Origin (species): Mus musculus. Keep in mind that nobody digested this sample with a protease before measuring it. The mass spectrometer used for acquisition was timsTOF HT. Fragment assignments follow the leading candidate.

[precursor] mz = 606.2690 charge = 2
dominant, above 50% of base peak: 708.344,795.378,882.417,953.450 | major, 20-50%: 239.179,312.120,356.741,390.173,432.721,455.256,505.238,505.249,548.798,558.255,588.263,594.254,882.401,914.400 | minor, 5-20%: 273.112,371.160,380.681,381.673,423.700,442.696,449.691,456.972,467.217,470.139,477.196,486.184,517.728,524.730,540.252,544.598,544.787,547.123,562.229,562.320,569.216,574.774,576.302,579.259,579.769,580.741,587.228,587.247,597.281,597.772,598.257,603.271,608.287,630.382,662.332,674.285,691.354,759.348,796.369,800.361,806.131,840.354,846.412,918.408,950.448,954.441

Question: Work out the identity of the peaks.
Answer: y6 = 708.34, y7 = 795.38, y8 = 882.40, y9 = 953.45, b10²⁺ = 540.25, b3-H2O = 312.12, b5-H2O = 486.18, b6-H2O = 587.23, b8-H2O = 800.36, b9-H2O = 914.40

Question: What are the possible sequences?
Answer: EEASSTGRNFN
How sure: 0.99